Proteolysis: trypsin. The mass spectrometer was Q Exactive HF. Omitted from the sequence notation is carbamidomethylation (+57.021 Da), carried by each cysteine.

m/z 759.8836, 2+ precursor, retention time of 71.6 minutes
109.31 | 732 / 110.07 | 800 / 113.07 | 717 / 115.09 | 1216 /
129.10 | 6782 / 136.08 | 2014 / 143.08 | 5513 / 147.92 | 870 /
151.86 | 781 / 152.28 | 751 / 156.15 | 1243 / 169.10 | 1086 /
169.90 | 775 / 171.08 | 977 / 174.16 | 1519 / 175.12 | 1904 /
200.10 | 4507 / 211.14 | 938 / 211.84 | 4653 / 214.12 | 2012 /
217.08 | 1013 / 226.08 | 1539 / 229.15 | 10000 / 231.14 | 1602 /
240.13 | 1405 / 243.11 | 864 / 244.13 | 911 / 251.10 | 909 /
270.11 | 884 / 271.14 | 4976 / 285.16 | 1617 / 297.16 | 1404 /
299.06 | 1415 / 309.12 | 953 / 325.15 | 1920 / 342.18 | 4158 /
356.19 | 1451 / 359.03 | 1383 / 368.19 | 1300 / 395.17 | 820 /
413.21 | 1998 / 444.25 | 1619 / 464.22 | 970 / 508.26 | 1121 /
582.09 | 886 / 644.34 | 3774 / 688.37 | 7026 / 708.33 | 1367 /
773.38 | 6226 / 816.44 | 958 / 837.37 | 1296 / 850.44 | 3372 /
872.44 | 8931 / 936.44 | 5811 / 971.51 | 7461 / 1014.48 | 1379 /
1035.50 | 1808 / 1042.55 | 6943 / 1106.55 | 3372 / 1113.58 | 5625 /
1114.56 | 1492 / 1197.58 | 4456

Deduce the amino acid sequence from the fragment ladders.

The precursor sits at m/z 759.8836 with charge 2+, so the neutral mass is 1517.753 Da.

y series, read from the C-terminus, beginning at water plus a proton (19.018):
y1 175.12: +156.10 = R
y? 508.26: +333.14 = a gap (could be F + W, in either order)
y? 708.33: +200.07 = a gap (could be A + E, in either order)
y? 837.37: +129.04 = E
y? 936.44: +99.07 = V
y? 1035.50: +99.06 = V
y? 1106.55: +71.05 = A
How far from the last y ion to MH+? 412.21 = a gap (residues unknown)

The b ladder begins at 1.007 (a proton) and is read from the N-terminus:
b2 143.08: +142.07 = tentatively A + A
b3 214.12: +71.04 = A
b4 342.18: +128.06 = Q
b5 413.21: +71.03 = A

So far the sequence reads {142.07}AQAAVVE{200.07}{333.14}R, with masses in place of the unread parts.

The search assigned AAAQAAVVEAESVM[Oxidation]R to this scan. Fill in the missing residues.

AA weighs 142.074, for the gap of 142.07.
AE weighs 200.080, for the gap of 200.07.
SVM[Oxidation] weighs 333.136, for the gap of 333.14.
Total: 1517.751 Da calculated, 1517.753 Da from the precursor.

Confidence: 99%
Peak identities: 175.12 -> y1, 508.26 -> y4, 708.33 -> y6, 837.37 -> y7, 936.44 -> y8, 1035.50 -> y9, 1106.55 -> y10, 143.08 -> b2, 214.12 -> b3, 342.18 -> b4, 413.21 -> b5, 1197.58 -> b13, 444.25 -> y4-64, 773.38 -> y7-64, 872.44 -> y8-64, 971.51 -> y9-64, 1042.55 -> y10-64, 1113.58 -> y11-64, 644.34 -> y12-18^2, 325.15 -> b4-17, 115.09 -> a2, 271.14 -> internal AAQ